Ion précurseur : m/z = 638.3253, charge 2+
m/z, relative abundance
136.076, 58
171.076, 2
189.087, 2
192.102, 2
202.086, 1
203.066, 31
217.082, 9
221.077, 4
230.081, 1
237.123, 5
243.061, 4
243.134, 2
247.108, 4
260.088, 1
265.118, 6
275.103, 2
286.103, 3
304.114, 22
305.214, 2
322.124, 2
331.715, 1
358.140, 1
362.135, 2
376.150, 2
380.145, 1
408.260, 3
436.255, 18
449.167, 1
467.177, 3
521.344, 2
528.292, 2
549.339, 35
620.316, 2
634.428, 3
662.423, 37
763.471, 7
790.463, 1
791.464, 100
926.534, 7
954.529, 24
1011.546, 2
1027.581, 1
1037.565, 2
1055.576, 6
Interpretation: (tmtpro)-MLLEYTDS (prob. 99%)
Modifications: a TMTpro tag on the N-terminus
Calculated monoisotopic mass: 1274.6389 Da
Precursor error: -2.2 ppm
Bonds covered: 6 of 7
From protein: Glutathione S-transferase Mu 1 (Gstm1, P10649)
Location: 19-26
Residues whose order the peaks leave open: D7-S8
Peak identities:
136.076: Y immonium
189.087: int TD-CO
203.066: y2-H2O
217.082: int TD
221.077: y2
237.123: int YT-CO
243.134: int LE
247.108: int YT-H2O
265.118: int YT
304.114: y3-H2O
305.214: tag ion
322.124: y3
362.135: int YTD-H2O
380.145: int YTD
408.260: a1
436.255: b1
467.177: y4-H2O
521.344: a2
549.339: b2
634.428: a3
662.423: b3
763.471: a4
791.464: b4
926.534: a5
954.529: b5
1027.581: a6
1037.565: b6-H2O
1055.576: b6

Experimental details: Origin (species): Mus musculus. Sample details: extract: streptavidin-enriched biotinylated proteins; fraction: fraction 4. Enzymatic digestion was performed using trypsin. Frag. method: HCD.